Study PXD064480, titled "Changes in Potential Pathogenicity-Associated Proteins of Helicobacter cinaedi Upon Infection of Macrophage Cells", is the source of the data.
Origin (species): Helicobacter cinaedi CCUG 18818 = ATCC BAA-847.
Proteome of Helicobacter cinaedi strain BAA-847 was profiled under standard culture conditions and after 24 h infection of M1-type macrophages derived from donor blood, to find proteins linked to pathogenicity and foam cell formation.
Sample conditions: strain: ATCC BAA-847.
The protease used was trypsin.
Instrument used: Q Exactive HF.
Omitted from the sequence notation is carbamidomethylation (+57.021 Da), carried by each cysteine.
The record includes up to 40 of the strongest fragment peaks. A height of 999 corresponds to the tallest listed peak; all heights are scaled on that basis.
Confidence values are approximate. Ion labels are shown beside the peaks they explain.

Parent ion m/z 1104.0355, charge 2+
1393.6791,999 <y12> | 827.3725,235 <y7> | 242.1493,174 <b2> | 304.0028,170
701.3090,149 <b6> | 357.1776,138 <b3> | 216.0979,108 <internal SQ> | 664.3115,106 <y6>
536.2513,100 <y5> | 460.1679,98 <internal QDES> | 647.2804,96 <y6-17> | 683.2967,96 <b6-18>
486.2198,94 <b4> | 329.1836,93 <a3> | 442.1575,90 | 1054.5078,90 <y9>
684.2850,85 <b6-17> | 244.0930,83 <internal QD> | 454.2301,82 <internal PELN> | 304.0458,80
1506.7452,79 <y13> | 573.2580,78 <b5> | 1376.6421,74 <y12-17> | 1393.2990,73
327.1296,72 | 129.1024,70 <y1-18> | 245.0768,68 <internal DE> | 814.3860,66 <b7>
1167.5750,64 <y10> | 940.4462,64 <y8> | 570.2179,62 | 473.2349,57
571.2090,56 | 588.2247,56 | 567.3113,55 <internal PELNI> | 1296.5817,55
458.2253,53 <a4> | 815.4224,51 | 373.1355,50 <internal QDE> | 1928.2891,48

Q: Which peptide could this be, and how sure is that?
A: IQDESQIPELNIYQCGTAK
Confidence: 99%
Not ruled out: none

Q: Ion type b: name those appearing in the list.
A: b2, b3, b4, b5, b6 and b7.

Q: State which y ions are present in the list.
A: y5, y6, y7, y8, y9, y10, y12 and y13.

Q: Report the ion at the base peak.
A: At m/z 1393.6791 the ion is y12, which denotes the last 12 residues (PELNIYQCGTAK), charge 1+.